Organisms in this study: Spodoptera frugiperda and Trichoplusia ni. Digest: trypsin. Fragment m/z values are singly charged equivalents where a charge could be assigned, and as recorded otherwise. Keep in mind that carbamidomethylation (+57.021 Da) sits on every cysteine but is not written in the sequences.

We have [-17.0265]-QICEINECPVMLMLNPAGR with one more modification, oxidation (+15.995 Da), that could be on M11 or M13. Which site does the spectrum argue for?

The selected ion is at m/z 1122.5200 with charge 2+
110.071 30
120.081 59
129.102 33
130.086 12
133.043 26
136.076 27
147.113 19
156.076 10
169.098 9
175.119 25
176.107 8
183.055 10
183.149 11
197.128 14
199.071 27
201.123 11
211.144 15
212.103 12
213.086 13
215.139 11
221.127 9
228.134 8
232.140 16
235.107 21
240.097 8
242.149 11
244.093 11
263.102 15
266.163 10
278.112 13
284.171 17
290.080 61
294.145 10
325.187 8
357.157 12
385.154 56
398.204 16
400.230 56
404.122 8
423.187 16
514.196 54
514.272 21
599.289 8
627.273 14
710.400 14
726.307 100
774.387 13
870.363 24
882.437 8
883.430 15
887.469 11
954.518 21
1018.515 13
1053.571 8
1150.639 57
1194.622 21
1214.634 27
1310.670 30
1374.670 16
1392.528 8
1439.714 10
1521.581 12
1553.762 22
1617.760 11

Position of the modification: M13. Written out: [-17.0265]-QICEINECPVMLM[+15.9949]LNPAGR. The site that agrees with y7 at 774.387 and y8 at 887.469 is M13 and not M11.

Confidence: near certain, 99%
Peak identities: 133.043 (immonium C(cam)), 175.119 (y1), 197.128 (a2), 232.140 (y2), 325.187 (int LNP), 357.157 (a3), 385.154 (b3), 400.230 (y4), 404.122 (int NEC), 514.196 (b4), 514.272 (y5), 627.273 (b5), 774.387 (y7), 870.363 (b7), 887.469 (y8), 954.518 (y9-CH4SO), 1018.515 (y9), 1150.639 (y11-CH4SO), 1214.634 (y11), 1310.670 (y12-CH4SO), 1374.670 (y12), 1439.714 (y13-CH4SO), 1553.762 (y14-CH4SO), 1617.760 (y14)